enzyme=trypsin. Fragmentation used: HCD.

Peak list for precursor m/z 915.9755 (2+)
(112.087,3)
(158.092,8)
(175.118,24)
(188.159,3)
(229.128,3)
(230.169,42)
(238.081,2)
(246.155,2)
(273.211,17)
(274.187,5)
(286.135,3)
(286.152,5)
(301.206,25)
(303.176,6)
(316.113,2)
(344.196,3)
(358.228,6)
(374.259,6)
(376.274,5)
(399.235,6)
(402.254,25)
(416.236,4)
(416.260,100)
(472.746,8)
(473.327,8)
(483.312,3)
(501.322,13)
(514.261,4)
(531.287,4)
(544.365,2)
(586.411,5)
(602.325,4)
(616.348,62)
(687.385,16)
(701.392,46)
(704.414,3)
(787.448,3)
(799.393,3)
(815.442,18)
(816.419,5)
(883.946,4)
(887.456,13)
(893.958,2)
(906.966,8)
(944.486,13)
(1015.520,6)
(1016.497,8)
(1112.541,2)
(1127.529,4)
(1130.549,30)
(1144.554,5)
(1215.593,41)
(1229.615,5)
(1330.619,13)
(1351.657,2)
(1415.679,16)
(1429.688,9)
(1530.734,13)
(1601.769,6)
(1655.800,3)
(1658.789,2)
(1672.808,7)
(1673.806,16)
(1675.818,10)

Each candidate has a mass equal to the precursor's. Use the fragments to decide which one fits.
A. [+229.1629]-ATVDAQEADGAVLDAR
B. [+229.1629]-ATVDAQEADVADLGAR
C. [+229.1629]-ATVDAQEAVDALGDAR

Result: B, [+229.1629]-ATVDAQEADVADLGAR. How many b and y ions does each candidate match? 20 for A, 26 for B and 21 for C.

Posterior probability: 0.99
Ions assigned:
- 416.260: y4
- 616.348: b4
- 701.392: y7
- 230.169: tag ion
- 1215.593: y12
- 1130.549: b9
- 402.254: b2
- 301.206: b1
- 175.118: y1
- 815.442: b6
- 273.211: a1
- 1415.679: b12
- 687.385: b5
- 944.486: b7
- 501.322: b3
- 1330.619: y13
- 1530.734: y15
- 887.456: y9
- 1429.688: y14
- 158.092: y1-NH3
- 1016.497: y10
- 906.966: precursor-H2O 2+
- 473.327: a3
- 1015.520: b8
- 399.235: y4-NH3
- 303.176: y3
- 374.259: a2
- 286.152: y3-NH3
- 816.419: y8
- 1144.554: y11
- 1229.615: b10
- 602.325: y6
- 531.287: y5
- 514.261: y5-NH3
- 1127.529: y11-NH3
- 112.087: Imm-R-NH3
- 483.312: b3-H2O
- 229.128: y2-NH3
- 787.448: a6
- 799.393: y8-NH3
- 246.155: y2
- 1112.541: b9-H2O
- 316.113: int EAD